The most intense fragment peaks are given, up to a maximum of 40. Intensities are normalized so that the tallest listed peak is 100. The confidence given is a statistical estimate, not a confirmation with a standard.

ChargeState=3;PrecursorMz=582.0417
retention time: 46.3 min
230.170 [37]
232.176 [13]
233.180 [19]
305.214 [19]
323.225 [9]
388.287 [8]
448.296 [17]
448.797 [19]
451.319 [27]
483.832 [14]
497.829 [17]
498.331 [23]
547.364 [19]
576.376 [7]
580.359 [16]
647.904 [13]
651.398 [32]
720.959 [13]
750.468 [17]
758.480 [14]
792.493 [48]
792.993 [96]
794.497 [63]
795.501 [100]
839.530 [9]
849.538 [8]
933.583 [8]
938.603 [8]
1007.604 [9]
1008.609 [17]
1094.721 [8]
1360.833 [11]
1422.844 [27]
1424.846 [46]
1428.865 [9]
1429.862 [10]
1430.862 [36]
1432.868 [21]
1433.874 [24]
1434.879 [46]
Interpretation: (tmtpro)-K(tmtpro)GTVVAEK(tmtpro) (near certain)
Molecular formula: C60[13C]21H141N13[15N]6O21
Monoisotopic mass: 1743.1076 Da
Protein match: Coronin-1A (CORO1A, P31146)
Organism: Homo sapiens
Ion assignments: 305.21 = intact tag | 448.30 = b3++ | 448.80 = b3++ isotope | 451.32 = y1 | 497.83 = b4++ | 547.36 = b5++ | 580.36 = y2 | 651.40 = y3 | 750.47 = y4 | 849.54 = y5 | 1007.60 = y7

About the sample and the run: The sample under study is from Homo sapiens. The digest was prepared with trypsin. Acquired on Orbitrap Exploris 480 with HCD.